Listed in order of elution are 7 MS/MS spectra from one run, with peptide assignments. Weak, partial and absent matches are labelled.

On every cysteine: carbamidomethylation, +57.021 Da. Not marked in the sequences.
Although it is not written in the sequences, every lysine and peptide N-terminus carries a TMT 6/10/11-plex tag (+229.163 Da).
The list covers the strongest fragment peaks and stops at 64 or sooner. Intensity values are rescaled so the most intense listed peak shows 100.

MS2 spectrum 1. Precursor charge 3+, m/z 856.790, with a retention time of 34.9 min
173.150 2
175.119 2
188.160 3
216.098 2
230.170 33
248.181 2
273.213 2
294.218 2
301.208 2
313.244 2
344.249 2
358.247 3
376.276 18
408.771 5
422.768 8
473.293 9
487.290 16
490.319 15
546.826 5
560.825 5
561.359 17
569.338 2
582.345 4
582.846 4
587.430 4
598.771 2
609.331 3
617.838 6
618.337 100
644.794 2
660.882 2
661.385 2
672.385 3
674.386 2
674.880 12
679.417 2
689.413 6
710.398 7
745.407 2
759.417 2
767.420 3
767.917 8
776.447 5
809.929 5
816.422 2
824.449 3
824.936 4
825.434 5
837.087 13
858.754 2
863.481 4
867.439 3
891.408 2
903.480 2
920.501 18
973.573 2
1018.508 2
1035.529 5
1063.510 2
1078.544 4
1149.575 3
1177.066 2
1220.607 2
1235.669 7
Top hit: KQEEFDIANN[Deamidated]GSSQANK [confident, 99%]
Calculated monoisotopic mass: 2567.3436 Da
Fragment annotation: 376.28 [y1 +K], 490.32 [y2 +N], 561.36 [y3 +A], 689.41 [y4 +Q], 776.45 [y5 +S], 863.48 [y6 +S], 920.50 [y7 +G], 1035.53 [y8 +N[Deamidated]], 1149.58 [y9 +N], 1220.61 [y10 +A], 587.43 [b1 +K], 294.22 [b1^2], 358.25 [b2^2 +Q], 422.77 [b3^2 +E], 973.57 [b4 +E], 487.29 [b4^2], 560.83 [b5^2 +F], 1235.67 [b6 +D], 618.34 [b6^2], 674.88 [b7^2 +I], 710.40 [b8^2 +A], 767.42 [b9^2 +N], 824.94 [b10^2 +N[Deamidated]], 473.29 [y2-NH3], 672.39 [y4-NH3], 759.42 [y5-NH3], 903.48 [y7-NH3], 1018.51 [y8-NH3], 609.33 [b6-H2O^2], 816.42 [b10-NH3^2], 216.10 [int SQ], 230.17 [intact tag], 825.43 [b10^2 iso1]

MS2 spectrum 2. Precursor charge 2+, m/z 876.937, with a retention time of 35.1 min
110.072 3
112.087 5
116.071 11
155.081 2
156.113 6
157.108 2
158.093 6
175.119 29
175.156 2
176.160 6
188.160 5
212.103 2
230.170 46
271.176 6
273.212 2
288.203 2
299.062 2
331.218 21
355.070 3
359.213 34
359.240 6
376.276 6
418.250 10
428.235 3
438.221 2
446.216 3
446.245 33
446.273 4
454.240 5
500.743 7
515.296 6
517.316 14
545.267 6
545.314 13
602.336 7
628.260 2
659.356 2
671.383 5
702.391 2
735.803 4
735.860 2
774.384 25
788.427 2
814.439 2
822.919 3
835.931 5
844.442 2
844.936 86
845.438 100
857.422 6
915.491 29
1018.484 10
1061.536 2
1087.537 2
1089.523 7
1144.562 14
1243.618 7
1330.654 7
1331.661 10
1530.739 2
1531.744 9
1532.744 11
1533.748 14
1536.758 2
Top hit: ESVGGDTE[Methyl]AM[Oxidation]ASALR [fairly confident, 90%]
Calculated monoisotopic mass: 1751.8563 Da; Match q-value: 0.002; Organism: Mus musculus
Fragment annotation: 175.12 [y1 +R], 288.20 [y2 +L], 359.24 [y3 +A], 446.27 [y4 +S], 359.21 [b1 +E], 446.25 [b2 +S], 545.31 [b3 +V], 602.34 [b4 +G], 659.36 [b5 +G], 774.38 [b6 +D], 1018.48 [b8 +TE[Methyl]], 1089.52 [b9 +A], 157.11 [y1-H2O], 158.09 [y1-NH3], 271.18 [y2-NH3], 671.38 [y7-CH4SO], 814.44 [y8-CH4SO], 915.49 [y9-CH4SO], 1087.54 [y11-CH4SO], 1144.56 [y12-CH4SO], 1330.65 [y14-CH4SO], 428.24 [b2-H2O], 857.42 [b7-H2O], 331.22 [a1], 418.25 [a2], 1061.54 [a9], 844.94 [p-CH4SO^2], 112.09 [imm R-NH3], 230.17 [intact tag], 845.44 [p-CH4SO^2 iso1], 1331.66 [y14-CH4SO iso1]

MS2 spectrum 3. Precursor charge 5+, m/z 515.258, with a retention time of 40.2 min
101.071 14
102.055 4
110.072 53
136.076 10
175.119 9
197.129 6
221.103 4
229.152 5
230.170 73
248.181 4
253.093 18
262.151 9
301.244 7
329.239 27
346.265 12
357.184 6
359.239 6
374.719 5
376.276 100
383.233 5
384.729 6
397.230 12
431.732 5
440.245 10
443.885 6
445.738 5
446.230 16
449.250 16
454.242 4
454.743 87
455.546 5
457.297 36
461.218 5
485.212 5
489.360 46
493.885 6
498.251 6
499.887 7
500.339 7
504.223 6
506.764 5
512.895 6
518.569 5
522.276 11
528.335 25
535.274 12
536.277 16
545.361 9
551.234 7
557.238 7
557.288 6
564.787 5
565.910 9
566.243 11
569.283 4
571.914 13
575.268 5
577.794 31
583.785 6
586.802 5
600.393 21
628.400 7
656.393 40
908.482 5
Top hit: VQAQHDYTATDTDELQLK, carrying a calcium ion in place of two protons (+37.947 Da) at an undetermined site [fairly confident, 90%]
Organism: Mus musculus
Fragment annotation: 376.28 [y1 +K], 489.36 [y2 +L], 449.25 [y5^2 +E[Cation:Ca]LQ], 506.76 [y6^2 +D], 557.29 [y7^2 +T], 329.24 [b1 +V], 457.30 [b2 +Q], 528.34 [b3 +A], 656.39 [b4 +Q], 397.23 [b5^2 +H], 908.48 [b6 +D], 454.74 [b6^2], 536.28 [b7^2 +Y], 586.80 [b8^2 +T], 600.39 [y3-NH3], 440.25 [y5-H2O^2], 498.25 [y6-NH3^2], 445.74 [b6-H2O^2], 446.23 [b6-NH3^2], 577.79 [b8-H2O^2], 301.24 [a1], 500.34 [a3], 628.40 [a4], 253.09 [int HD], 101.07 [imm Q], 110.07 [imm H], 136.08 [imm Y], 230.17 [intact tag]

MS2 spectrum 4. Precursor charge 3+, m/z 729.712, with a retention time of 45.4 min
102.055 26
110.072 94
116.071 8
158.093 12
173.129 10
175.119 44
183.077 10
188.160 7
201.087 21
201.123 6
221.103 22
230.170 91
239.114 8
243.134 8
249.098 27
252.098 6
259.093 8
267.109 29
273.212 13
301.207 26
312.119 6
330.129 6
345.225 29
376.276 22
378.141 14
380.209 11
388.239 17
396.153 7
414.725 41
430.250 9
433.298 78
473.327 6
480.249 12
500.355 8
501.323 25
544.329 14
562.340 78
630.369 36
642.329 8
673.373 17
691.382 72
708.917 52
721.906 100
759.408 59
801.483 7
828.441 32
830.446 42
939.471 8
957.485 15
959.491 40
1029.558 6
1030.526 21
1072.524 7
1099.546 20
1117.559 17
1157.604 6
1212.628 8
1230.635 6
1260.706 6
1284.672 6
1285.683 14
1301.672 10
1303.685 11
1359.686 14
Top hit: ASLEEAEASLEHEEGK [confident, 99%]
Calculated monoisotopic mass: 2186.1109 Da; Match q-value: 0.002; Organism: Mus musculus
Fragment annotation: 376.28 [y1 +K], 433.30 [y2 +G], 562.34 [y3 +E], 691.38 [y4 +E], 828.44 [y5 +H], 414.73 [y5^2], 957.49 [y6 +E], 1157.60 [y8 +SL], 301.21 [b1 +A], 388.24 [b2 +S], 501.32 [b3 +L], 630.37 [b4 +E], 759.41 [b5 +E], 830.45 [b6 +A], 959.49 [b7 +E], 1030.53 [b8 +A], 1117.56 [b9 +S], 1230.64 [b10 +L], 1359.69 [b11 +E], 544.33 [y3-H2O], 673.37 [y4-H2O], 939.47 [y6-H2O], 1099.55 [b9-H2O], 1212.63 [b10-H2O], 273.21 [a1], 473.33 [a3], 173.13 [int SL-CO], 183.08 [int EA-H2O], 201.09 [int EA], 201.12 [int SL], 239.11 [int EH-CO], 243.13 [int LE], 249.10 [int EH-H2O], 259.09 [int EE], 267.11 [int EH], 312.12 [int EEA-H2O], 330.13 [int EEA], 378.14 [int EHE-H2O], 396.15 [int EHE], 102.06 [imm E], 110.07 [imm H], 230.17 [intact tag]

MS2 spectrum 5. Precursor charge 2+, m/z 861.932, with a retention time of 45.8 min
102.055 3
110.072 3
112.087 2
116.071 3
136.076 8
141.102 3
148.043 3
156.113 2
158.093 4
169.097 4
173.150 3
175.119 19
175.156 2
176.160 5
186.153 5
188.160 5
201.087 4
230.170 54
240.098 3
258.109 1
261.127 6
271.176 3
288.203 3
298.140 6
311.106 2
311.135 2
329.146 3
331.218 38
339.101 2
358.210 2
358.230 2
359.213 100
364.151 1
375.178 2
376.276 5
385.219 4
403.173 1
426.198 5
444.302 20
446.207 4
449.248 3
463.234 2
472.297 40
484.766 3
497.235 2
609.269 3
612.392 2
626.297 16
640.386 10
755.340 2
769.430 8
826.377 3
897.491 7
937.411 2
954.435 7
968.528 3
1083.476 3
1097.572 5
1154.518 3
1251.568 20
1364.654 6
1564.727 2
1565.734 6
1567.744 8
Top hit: EIPAEVYE[Methyl]DMQR [leaning, 65%]; else EIPAEVYED[Methyl]MQR [doubtful, 15%]; else another sequence or form [doubtful, 20%]
These differ only in where the modification sits.
Fragment annotation (best match): 175.12 [y1 +R], 954.44 [y7], 1083.48 [y8 +E], 1154.52 [y9 +A], 1251.57 [y10 +P], 1364.65 [y11 +I], 359.21 [b1 +E], 472.30 [b2 +I], 640.39 [b4 +PA], 769.43 [b5 +E], 158.09 [y1-NH3], 937.41 [y7-NH3], 331.22 [a1], 444.30 [a2], 612.39 [a4], 141.10 [int PA-CO], 169.10 [int PA], 201.09 [int AE], 298.14 [int PAE], 102.06 [imm E], 112.09 [imm R-NH3], 136.08 [imm Y], 230.17 [intact tag]

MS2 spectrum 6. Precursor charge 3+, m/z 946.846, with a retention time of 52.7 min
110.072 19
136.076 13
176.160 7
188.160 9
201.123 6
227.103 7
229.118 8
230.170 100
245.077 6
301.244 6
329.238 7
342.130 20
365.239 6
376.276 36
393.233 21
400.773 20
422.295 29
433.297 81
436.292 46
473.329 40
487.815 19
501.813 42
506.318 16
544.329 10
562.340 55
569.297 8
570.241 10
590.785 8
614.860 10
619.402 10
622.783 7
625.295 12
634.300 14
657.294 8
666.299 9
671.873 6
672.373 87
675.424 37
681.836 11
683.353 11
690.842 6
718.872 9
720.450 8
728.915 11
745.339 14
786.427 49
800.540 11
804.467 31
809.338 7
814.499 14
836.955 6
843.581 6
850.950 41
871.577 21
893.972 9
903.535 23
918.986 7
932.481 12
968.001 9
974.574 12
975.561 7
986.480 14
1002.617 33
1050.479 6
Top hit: VKNAMPEDIDEYAVEIEGK via the M+1 peak [confident, 99%]
Calculated monoisotopic mass: 2836.5137 Da; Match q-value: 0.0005; Organism: Mus musculus
Fragment annotation: 376.28 [y1 +K], 433.30 [y2 +G], 562.34 [y3 +E], 675.42 [y4 +I], 804.47 [y5 +E], 903.54 [y6 +V], 974.57 [y7 +A], 329.24 [b1 +V], 800.54 [b3 +KN], 400.77 [b3^2], 871.58 [b4 +A], 436.29 [b4^2], 1002.62 [b5 +M], 501.81 [b5^2], 614.86 [b7^2 +PE], 672.37 [b8^2 +D], 728.92 [b9^2 +I], 786.43 [b10^2 +D], 850.95 [b11^2 +E], 932.48 [b12^2 +Y], 968.00 [b13^2 +A], 544.33 [y3-H2O], 301.24 [a1], 843.58 [a4], 201.12 [int DI-CO], 227.10 [int PE], 229.12 [int DI], 245.08 [int ED], 342.13 [int PED], 570.24 [int PEDID], 136.08 [imm Y], 230.17 [intact tag]

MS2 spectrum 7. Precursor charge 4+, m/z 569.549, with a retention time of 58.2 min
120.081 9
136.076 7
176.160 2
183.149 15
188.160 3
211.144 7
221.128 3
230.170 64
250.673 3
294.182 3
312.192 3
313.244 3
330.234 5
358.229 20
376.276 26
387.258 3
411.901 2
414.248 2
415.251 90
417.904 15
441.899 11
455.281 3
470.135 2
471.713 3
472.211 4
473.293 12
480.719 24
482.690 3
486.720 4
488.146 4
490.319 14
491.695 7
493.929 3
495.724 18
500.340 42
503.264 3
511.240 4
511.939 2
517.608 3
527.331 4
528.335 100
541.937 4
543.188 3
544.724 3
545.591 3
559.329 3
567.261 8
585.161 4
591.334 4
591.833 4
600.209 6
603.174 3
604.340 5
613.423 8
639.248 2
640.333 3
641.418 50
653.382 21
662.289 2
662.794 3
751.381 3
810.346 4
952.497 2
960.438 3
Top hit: QGLLPLTFADPSDYNK with a calcium ion in place of two protons (+37.947 Da); the site is not settled [fairly confident, 90%]
Organism: Mus musculus
Fragment annotation: 376.28 [y1 +K], 490.32 [y2 +N], 653.38 [y3 +Y], 495.72 [y6^2 +PSD[Cation:Ca]], 662.29 [y9^2 +FAD], 358.23 [b1 +Q], 415.25 [b2 +G], 528.34 [b3 +L], 641.42 [b4 +L], 473.29 [y2-NH3], 486.72 [y6-H2O^2], 544.72 [y7-NH3^2], 330.23 [a1], 387.26 [a2], 500.34 [a3], 613.42 [a4], 183.15 [int LP-CO], 211.14 [int LP], 294.18 [int PLT-H2O], 312.19 [int PLT], 120.08 [imm F], 136.08 [imm Y], 230.17 [intact tag], 662.79 [y9^2 iso1]

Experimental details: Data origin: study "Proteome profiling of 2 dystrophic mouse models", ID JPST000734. The sample was taken from Mus musculus. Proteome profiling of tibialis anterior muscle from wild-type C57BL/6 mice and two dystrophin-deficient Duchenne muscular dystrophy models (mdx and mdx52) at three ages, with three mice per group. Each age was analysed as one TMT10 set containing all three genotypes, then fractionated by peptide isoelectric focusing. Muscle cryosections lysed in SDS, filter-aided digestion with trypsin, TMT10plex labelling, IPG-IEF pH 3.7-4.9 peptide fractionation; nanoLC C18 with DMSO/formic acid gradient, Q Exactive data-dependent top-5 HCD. Recorded for this sample: strain: C57BL/6 background; material: tibialis anterior muscle; health: mixed: healthy and Duchenne muscular dystrophy models; time: 16 weeks of age; multiplexed genotypes: wild type, mdx, mdx52 (3 mice each); fraction: IEF fraction 31. Digest: trypsin. Setup: Q Exactive, HCD.